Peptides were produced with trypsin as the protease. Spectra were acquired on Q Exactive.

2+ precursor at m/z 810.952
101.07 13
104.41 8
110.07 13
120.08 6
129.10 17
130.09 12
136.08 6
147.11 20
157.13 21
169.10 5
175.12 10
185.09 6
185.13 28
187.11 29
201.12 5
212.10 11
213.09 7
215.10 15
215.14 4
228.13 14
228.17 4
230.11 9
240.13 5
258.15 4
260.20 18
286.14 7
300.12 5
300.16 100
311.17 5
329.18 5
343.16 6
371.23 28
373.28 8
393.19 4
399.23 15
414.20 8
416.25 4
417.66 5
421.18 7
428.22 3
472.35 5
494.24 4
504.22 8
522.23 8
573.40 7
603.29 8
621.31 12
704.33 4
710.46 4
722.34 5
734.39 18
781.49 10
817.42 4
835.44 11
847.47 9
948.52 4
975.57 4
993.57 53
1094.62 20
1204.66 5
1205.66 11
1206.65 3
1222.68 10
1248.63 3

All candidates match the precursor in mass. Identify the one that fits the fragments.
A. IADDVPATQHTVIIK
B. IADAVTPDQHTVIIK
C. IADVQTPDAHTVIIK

Result: C, IADVQTPDAHTVIIK.

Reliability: firm, 99%
Labelled peaks:
ion	m/z
y1	147.11
y2	260.20
y3	373.28
y4	472.35
y5	573.40
y6	710.46
y7	781.49
y9	993.57
y10	1094.62
y11	1222.68
b2	185.13
b3	300.16
b4	399.23
b12	1248.63
y1-H2O	129.10
y1-NH3	130.09
y9-H2O	975.57
y11-H2O	1204.66
y11-NH3	1205.66
a2	157.13
a4	371.23
int. PD-CO	185.09
int. DV-CO	187.11
int. TV	201.12
int. QT-H2O	212.10
int. PD	213.09
int. DV	215.10
int. VQ	228.13
int. QT	230.11
int. ADV	286.14
int. VQT-H2O	311.17
int. VQT	329.18
int. DVQ	343.16
int. ADVQ	414.20
int. PDAH	421.18
int. PDAHT	522.23
Imm-Q	101.07
Imm-H	110.07